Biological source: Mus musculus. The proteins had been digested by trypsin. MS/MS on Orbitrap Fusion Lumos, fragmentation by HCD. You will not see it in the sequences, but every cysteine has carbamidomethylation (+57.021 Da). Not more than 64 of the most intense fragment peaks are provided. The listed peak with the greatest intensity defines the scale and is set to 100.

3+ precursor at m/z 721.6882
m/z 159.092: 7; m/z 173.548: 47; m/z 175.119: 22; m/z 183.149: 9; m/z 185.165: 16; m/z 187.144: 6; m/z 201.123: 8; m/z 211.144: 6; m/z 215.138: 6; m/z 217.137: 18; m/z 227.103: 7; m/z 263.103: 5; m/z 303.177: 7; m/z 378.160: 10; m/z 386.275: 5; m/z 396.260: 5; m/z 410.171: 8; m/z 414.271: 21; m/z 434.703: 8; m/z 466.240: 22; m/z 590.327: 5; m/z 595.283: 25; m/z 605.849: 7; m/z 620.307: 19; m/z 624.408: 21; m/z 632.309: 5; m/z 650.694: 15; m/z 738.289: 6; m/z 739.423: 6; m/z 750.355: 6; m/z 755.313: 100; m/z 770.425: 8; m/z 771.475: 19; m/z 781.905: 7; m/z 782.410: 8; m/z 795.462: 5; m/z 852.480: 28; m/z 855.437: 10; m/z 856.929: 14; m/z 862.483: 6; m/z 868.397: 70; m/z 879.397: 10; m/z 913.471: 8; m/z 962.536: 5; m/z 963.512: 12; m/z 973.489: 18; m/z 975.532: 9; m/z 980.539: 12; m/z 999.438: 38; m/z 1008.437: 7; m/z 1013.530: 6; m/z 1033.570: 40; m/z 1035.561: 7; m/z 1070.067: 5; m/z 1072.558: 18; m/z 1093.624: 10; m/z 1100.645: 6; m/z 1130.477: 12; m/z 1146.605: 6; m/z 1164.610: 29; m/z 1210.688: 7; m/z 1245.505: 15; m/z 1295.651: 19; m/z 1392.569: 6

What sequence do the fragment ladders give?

From precursor m/z 721.6882 and charge 3+, the neutral mass comes to 2162.043 Da.

y ions read from the C-terminal end; the starting point is water plus a proton (19.018):
y1 175.119: +156.101 = R
y2 303.177: +128.058 = Q
y3 466.240: +163.063 = Y
y4 595.283: +129.043 = E
y5 755.313: +160.030 = C(+57.02)
y6 868.397: +113.084 = L/I
y7 999.438: +131.041 = M
y8 1130.477: +131.039 = M
y9 1245.505: +115.028 = D
y10 1392.569: +147.064 = F
Intact peptide (MH+) less the final y ion: 770.48 = residues not identified by this step

b ladder from the N-terminus, baseline proton = 1.007:
b ion 414.271: +413.264 = residues not identified by this step
b ion 624.408: +210.137 = a gap consistent with L/I + P
b ion 771.475: +147.067 = F
b ion 1033.570: +262.095 = a gap consistent with D + F, or M + M
b ion 1164.610: +131.040 = M
b ion 1295.651: +131.041 = M

The steps fix [gap 413.264][gap 210.137]FFDMMLCEYQR, where a mass stands for residues that they leave open. Any L could be I.

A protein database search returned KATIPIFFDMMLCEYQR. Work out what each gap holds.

413.264 = KATI (calculated 413.264)
210.137 = PI (calculated 210.137)
Its calculated mass is 2162.036 Da, and the precursor gives 2162.043.

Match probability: 99%
What each peak is:
y1 175.119
internal IP-CO 183.149
internal TI-CO 187.144
internal IP 211.144
internal TI 215.138
internal FD 263.103
y2 303.177
y5^2 378.160
a4 386.275
b4-H2O 396.260
internal FFD 410.171
b4 414.271
y6^2 434.703
y3 466.240
y4 595.283
internal PIFFD 620.307
b6 624.408
y5-NH3 738.289
y5 755.313
b7 771.475
y6 868.397
y7 999.438
b9 1033.570
y8 1130.477
b10-H2O 1146.605
b10 1164.610
y9 1245.505
b11 1295.651
y10 1392.569